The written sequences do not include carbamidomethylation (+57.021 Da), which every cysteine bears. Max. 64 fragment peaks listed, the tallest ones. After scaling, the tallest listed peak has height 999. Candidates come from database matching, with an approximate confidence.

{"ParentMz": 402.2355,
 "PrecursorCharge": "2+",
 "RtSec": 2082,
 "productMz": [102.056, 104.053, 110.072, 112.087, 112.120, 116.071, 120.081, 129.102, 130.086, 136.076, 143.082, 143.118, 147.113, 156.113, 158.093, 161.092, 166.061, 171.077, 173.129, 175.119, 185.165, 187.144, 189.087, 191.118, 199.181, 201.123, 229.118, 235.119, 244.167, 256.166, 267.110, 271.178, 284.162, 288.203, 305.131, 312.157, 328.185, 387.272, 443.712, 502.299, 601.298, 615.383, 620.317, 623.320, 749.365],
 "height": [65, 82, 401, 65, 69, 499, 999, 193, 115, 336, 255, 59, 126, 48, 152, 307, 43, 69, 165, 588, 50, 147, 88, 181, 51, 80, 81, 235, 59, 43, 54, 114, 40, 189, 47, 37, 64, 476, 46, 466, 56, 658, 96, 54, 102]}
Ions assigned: 175.119 is y1 +R, 288.203 is y2 +L, 387.272 is y3 +V, 502.299 is y4 +D, 615.383 is y5 +L, 189.087 is b2 +ST, 158.093 is y1-17, 271.178 is y2-17, 171.077 is b2-18, 284.162 is b3-18, 161.092 is a2, 328.185 is internal-LDV, 112.087 is imm R-17
Putative peptide: STLDVLR - secure
Mods: none | Share of listed intensity explained: 40% | Backbone bonds with an ion: 5 of 6 | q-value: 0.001 | Source protein: 1-deoxy-D-xylulose 5-phosphate reductoisomerase (dxr, S5ZW97) | Position in protein: 20-26

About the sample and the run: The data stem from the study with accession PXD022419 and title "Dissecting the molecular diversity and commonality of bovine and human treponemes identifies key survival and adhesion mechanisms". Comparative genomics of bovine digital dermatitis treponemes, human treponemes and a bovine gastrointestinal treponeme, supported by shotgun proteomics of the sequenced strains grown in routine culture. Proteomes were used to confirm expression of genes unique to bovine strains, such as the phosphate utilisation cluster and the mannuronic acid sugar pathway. Experimental condition: organism: Treponema pedis; material: cell pellet. The peptides come from proteins digested with trypsin. Which instrument? Q Exactive.